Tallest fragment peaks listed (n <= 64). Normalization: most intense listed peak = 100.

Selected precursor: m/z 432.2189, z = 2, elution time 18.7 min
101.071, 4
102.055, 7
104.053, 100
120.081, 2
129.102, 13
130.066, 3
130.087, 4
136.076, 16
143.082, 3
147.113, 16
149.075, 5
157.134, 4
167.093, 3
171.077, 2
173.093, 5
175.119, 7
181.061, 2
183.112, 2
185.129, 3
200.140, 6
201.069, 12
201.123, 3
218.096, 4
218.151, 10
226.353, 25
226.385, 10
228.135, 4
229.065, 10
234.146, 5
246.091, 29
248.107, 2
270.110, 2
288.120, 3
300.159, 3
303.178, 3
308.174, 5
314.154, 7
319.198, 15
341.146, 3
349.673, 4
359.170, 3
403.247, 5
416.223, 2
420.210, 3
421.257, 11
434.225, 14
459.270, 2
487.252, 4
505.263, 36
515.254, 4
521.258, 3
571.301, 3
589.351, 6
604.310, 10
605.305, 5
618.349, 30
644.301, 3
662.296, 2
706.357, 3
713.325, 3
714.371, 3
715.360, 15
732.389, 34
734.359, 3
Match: MNIADTAK [0.99]
Chemical formula: C35H62N10O13S
Calculated mass: 862.4219 Da
Precursor error: +1.6 ppm
Explained intensity: 64%
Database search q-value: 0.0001
Protein match: SUN domain-containing ossification factor (SUCO, Q9UBS9)
Residues: 843-850
Organism: Homo sapiens
Observed mass: 862.423 Da
Stretches of unproven order: none
Interpreted peaks:
147.11 → y1
218.15 → y2
319.20 → y3
434.23 → y4
505.26 → y5
618.35 → y6
732.39 → y7
246.09 → b2
129.10 → y1-H2O
130.09 → y1-NH3
200.14 → y2-H2O
201.12 → y2-NH3
487.25 → y5-H2O
715.36 → y7-NH3
229.07 → b2-NH3
218.10 → a2
157.13 → internal-IA-CO
173.09 → internal-TA
185.13 → internal-IA
228.14 → internal-NI
270.11 → internal-ADT-H2O
288.12 → internal-ADT
104.05 → imm M

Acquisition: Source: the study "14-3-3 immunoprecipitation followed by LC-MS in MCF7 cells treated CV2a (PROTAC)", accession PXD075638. The sample is from Homo sapiens. Sample conditions: strain: MCF7; material: cells; extract: pan-14-3-3 immunoprecipitation. The digesting enzyme was trypsin. The peptide ions were fragmented by HCD; the mass spectrometer was Orbitrap Exploris 480.